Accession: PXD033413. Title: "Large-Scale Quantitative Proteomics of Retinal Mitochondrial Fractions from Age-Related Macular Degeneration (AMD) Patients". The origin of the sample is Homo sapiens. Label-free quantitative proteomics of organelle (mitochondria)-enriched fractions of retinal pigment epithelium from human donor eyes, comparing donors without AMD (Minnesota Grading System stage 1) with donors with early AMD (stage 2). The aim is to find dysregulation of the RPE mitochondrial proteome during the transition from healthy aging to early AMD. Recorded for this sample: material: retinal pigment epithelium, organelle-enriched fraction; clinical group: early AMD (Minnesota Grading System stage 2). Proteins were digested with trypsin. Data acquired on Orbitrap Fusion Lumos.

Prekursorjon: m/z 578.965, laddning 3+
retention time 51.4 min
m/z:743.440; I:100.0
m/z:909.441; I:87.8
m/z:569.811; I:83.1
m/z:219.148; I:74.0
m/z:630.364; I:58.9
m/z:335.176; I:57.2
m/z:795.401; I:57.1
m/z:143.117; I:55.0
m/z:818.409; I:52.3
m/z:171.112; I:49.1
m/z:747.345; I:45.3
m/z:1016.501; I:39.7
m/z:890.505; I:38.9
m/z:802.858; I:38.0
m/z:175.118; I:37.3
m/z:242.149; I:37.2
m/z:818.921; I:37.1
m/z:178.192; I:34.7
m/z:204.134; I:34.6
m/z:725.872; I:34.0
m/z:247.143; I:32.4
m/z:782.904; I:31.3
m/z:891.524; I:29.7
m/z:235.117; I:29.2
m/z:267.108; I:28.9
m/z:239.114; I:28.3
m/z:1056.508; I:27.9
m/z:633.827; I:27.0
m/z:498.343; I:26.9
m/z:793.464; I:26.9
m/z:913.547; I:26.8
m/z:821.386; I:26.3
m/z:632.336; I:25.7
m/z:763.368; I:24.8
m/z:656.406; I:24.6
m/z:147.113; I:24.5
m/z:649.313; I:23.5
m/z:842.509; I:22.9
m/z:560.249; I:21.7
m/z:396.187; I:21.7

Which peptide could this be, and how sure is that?
1. VANPSHLEAADPVVMGK (almost certain)

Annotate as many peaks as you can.
147.11 [y1+], 204.13 [y2+], 335.18 [y3+], 630.36 [y6+], 1016.50 [y10+], 633.83 [y12++], 725.87 [y14++], 782.90 [y15++], 818.41 [y16++], 171.11 [b2+], 143.12 [a2+]

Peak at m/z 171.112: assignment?
m/z 171.112 is identified as b2+, representing the first 2 residues (VA), charge 1+.

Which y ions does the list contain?
y1, y2, y3, y6, y10, y12, y14, y15 and y16.

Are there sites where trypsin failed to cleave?
The peptide contains none.